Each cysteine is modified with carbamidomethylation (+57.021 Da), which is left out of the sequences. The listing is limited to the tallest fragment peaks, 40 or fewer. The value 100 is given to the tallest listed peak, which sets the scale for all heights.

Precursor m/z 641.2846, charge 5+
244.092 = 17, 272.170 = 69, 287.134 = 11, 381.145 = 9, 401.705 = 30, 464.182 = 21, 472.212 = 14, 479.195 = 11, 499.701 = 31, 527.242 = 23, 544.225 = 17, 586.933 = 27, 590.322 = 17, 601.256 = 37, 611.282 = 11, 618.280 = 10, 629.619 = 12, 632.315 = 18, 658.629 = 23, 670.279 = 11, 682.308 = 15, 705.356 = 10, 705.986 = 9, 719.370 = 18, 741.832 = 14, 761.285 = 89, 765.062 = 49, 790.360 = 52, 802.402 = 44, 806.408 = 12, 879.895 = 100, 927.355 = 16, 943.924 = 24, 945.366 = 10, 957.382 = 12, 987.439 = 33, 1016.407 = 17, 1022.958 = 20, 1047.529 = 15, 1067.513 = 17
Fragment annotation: -
Match: unassigned
Neutral mass: 3201.387 Da

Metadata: Sample source (organism): Mus musculus. The sample: strain: E14TG2a embryonic stem cells; material: nuclear extract; genotype: 3xHA-E2F6 expressing; treatment: anti-HA immunoprecipitation. Data acquired on Q Exactive Plus.